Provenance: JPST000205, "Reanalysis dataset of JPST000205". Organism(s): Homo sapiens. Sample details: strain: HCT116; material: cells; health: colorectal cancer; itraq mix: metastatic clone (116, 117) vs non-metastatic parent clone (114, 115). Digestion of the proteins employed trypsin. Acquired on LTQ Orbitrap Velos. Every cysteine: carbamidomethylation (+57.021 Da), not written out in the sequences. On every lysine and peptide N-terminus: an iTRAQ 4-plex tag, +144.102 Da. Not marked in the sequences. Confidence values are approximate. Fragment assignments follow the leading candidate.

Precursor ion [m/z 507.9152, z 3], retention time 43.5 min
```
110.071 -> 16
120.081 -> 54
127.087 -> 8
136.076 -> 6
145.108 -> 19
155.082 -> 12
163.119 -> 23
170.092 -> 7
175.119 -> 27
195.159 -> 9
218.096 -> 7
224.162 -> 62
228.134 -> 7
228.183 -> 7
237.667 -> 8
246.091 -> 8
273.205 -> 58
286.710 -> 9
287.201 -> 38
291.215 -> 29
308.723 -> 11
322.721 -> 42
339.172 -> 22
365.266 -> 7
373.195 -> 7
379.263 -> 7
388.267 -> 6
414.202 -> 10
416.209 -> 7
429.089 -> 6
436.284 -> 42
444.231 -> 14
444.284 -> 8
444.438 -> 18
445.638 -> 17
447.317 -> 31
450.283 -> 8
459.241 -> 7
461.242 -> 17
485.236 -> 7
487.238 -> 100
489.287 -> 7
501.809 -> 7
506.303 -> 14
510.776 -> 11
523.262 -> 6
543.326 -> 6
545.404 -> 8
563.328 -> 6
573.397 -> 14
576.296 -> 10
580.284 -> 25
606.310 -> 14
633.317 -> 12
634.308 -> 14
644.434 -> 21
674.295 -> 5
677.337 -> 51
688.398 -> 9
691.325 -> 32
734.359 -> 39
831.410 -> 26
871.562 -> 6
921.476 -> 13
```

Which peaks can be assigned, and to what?
immonium F (120.081), whole tag (145.108), y1 (175.119), y6++ (339.172), b4 (373.195), y8++ (416.209), a5 (459.241), b5 (487.238), y4 (523.262), y5 (580.284), a6 (606.310), b6 (634.308), b7-NH3 (674.295), y6 (677.337), b7 (691.325), y7 (734.359), y8 (831.410)

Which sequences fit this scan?
GGGGNFGPGPGSNFR
Confidence: 0.99
Alternatives: n/a

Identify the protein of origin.
Heterogeneous nuclear ribonucleoproteins A2/B1 (HNRNPA2B1, P22626), residues 214 to 228.